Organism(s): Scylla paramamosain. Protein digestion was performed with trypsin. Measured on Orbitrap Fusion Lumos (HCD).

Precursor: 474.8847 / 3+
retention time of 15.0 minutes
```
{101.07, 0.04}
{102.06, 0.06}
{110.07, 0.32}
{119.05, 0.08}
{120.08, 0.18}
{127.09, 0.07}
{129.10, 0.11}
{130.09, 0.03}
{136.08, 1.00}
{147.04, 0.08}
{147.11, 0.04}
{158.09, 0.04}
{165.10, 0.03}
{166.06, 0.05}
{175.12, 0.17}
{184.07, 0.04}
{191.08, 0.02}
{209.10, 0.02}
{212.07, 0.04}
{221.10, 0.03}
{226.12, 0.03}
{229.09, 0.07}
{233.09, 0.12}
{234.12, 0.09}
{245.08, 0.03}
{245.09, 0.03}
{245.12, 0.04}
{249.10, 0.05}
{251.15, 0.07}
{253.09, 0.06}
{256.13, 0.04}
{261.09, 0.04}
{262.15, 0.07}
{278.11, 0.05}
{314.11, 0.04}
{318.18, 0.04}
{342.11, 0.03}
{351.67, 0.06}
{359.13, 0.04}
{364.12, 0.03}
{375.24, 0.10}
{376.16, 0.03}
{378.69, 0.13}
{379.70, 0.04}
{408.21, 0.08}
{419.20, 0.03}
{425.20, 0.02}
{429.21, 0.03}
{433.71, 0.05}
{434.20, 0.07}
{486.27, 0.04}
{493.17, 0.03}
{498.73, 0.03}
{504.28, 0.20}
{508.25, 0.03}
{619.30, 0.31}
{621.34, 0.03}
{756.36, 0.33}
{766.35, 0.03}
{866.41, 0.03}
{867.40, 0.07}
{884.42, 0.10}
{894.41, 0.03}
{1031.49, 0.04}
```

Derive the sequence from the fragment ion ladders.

At charge 3+, a precursor m/z of 474.8847 gives a neutral mass of 1421.632 Da.

y ladder, starting at 19.018 for water plus a proton, read from the C-terminus:
y1 175.12: +156.10 = R
y2 262.15: +87.03 = S
y3 375.24: +113.09 = L/I
y4 504.28: +129.04 = E
y5 619.30: +115.02 = D
y6 756.36: +137.06 = H
y7 884.42: +128.06 = Q
y8 1031.49: +147.07 = F
Step from the last y ion to MH+: 391.15 = an open gap

So far the sequence reads <391.15>FQHDELSR, with masses in place of the unread parts. Leu and Ile weigh the same, so both are written L.

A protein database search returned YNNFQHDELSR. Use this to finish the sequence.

391.15: YNN, 391.149 by calculation
Calculated mass 1421.632 Da; observed 1421.632 Da.

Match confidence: 99%
Fragment assignments: 101.07 (imm. Q), 102.06 (imm. E), 110.07 (imm. H), 120.08 (imm. F), 136.08 (imm. Y), 158.09 (y1-NH3), 175.12 (y1), 229.09 (internal NN), 245.08 (internal DE), 245.12 (y2-NH3), 253.09 (internal HD), 261.09 (b2-NH3), 262.15 (y2), 278.11 (b2), 375.24 (y3), 376.16 (internal NNF), 378.69 (y6++), 433.71 (y7-H2O++), 434.20 (y7-NH3++), 486.27 (y4-H2O), 504.28 (y4), 619.30 (y5), 756.36 (y6), 866.41 (y7-H2O), 867.40 (y7-NH3), 884.42 (y7), 1031.49 (y8)